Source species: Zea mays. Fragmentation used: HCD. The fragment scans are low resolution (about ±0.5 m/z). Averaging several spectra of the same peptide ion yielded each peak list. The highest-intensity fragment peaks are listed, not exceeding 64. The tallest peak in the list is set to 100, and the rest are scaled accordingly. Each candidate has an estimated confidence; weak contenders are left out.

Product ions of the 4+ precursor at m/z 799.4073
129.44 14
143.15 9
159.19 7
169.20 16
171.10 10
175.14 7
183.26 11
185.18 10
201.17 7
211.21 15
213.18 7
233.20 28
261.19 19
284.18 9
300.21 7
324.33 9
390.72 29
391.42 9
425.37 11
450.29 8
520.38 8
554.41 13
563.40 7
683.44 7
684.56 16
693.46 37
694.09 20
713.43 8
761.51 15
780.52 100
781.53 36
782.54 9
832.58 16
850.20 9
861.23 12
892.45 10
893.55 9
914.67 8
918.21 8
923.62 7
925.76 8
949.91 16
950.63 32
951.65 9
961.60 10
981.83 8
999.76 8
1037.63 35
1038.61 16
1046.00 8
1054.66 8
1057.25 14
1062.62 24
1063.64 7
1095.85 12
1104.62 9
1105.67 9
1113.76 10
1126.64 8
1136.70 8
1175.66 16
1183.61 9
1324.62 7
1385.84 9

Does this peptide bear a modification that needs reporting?
Yes, specifically oxidation on M1.

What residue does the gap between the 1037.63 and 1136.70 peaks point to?
The peaks are 99.07 apart, matching valine (V) with residue mass 99.07.

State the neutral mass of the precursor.
The expression (m/z − 1.00728) × 4 evaluates to 3193.600 Da.

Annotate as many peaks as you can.
780.52 -> y6, 781.53 -> y6 isotope, 1037.63 -> y9, 950.63 -> y8, 390.72 -> y6^2, 233.20 -> a2, 261.19 -> b2, 1038.61 -> y9 isotope, 554.41 -> y4, 861.23 -> y16^2, 1095.85 -> y20^2, 425.37 -> y3, 892.45 -> b9, 1385.84 -> b27^2, 893.55 -> y7, 951.65 -> y8 isotope, 1104.62 -> b11, 520.38 -> a5, 1136.70 -> y10, 981.83 -> y18^2, 1046.00 -> y19^2, 175.14 -> y1, 213.18 -> y3^2, 683.44 -> y5

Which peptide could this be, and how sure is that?
M[Oxidation]LSAEASDALVEIKPGEIGMVSGIPEEHLR
Confidence: 0.99

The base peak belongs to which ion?
Assignment for m/z 780.52: y6, i.e. the last 6 residues (PEEHLR), charge 1+.

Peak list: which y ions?
y1, y3, y4, y5, y6, y7, y8, y9, y10, y16, y18, y19 and y20.

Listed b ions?
b2, b9, b11 and b27.

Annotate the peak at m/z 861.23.
The peak at m/z 861.23 comes from y16^2, that is, the last 16 residues (PGEIGMVSGIPEEHLR), charge 2+.